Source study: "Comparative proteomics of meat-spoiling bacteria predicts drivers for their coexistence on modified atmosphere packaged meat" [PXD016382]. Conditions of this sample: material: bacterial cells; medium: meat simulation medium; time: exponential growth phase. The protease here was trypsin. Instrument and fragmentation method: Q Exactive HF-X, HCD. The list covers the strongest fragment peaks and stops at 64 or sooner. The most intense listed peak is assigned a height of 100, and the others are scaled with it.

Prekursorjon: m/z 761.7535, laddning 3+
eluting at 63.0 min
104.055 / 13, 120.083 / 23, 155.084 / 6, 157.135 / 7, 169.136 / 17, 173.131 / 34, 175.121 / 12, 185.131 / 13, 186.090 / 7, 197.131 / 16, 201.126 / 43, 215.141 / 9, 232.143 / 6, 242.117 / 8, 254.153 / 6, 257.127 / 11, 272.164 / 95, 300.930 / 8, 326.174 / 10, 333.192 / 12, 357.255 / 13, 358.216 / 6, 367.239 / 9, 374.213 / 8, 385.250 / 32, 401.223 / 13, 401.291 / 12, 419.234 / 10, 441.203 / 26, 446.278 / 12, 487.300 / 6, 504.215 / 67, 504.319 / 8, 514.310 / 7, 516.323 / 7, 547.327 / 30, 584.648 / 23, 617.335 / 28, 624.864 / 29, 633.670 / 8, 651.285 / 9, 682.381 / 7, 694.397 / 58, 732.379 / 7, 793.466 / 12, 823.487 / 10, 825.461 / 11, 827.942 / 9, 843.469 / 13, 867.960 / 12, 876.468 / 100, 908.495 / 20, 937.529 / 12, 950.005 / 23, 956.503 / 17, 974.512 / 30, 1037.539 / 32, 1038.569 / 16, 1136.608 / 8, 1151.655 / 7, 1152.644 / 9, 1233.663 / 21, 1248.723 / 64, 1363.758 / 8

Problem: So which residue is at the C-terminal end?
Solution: R = arginine.

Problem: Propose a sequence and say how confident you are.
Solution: SIALFPGSFDPLTNGHLDIIR, probability 99%

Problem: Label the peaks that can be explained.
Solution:
876.468  y16++
272.164  b3
504.215  int PGSFD
1248.723  y11
201.126  b2
173.131  a2
385.250  b4
624.864  y11++
120.083  immonium F
950.005  y17++
197.131  int LT-H2O
357.255  a4
185.131  int IA
937.529  y8
401.291  y3
175.121  y1
867.960  y16-NH3++
326.174  int DPL
823.487  y7
215.141  int LT
827.942  y15++
367.239  b4-H2O
242.117  int PGS
1363.758  y12
516.323  y4
514.310  b5-H2O
682.381  y12++
157.135  int IA-CO
358.216  int LFP
254.153  b3-H2O
155.084  int PG

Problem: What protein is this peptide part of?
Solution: Phosphopantetheine adenylyltransferase (coaD, A0A9Q3XTX6, Leuconostoc gasicomitatum), residues 2 to 22.